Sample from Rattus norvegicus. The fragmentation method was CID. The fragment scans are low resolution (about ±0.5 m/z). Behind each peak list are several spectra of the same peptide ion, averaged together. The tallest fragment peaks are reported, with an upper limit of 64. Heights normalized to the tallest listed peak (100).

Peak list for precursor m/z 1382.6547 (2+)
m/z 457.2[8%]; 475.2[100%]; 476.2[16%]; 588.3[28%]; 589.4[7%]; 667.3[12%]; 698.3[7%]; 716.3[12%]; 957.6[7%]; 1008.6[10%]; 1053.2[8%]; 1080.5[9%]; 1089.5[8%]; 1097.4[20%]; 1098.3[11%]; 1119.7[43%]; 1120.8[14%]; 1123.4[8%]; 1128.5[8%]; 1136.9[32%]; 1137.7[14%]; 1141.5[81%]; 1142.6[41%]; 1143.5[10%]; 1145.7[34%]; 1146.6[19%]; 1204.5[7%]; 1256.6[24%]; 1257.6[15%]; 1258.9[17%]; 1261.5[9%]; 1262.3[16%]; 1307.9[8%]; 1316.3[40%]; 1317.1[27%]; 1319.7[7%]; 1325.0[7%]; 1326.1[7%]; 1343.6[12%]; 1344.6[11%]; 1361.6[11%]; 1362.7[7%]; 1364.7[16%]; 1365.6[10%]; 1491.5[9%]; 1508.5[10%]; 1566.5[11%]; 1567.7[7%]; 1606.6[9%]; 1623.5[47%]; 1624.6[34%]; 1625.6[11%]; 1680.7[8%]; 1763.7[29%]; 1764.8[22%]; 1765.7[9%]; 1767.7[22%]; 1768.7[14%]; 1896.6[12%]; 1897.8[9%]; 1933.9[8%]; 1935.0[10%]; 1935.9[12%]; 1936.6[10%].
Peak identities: {"475.2": "y4", "588.3": "y5", "716.3": "y6", "957.6": "y8", "1141.5": "y10", "1256.6": "y11", "1566.5": "y13", "1680.7": "y14", "1767.7": "y15", "1896.6": "y16", "1119.7": "y19++", "1204.5": "y21++", "1261.5": "y22++", "1361.6": "b12", "1508.5": "b13", "1623.5": "b14", "1145.7": "b20++", "1316.3": "b23++", "457.2": "y4-H2O", "698.3": "y6-H2O", "1123.4": "y10-H2O", "1343.6": "b12-H2O", "1606.6": "b14-NH3", "476.2": "y4 M+1", "589.4": "y5 M+1", "1142.6": "y10 M+1", "1257.6": "y11 M+1", "1362.7": "b12 M+1", "1567.7": "y13 M+1", "1624.6": "b14 M+1", "1768.7": "y15 M+1"}
Best candidate: ELNGLPIMESNYFDPSKIQLPEDD (99%)
Elemental formula: C122H186N28O43S | Share of listed intensity explained: 62% | Residues whose order the peaks leave open: E1-L2, G4-L5, P6-M8, P15-S16, K17-I18, P21-D23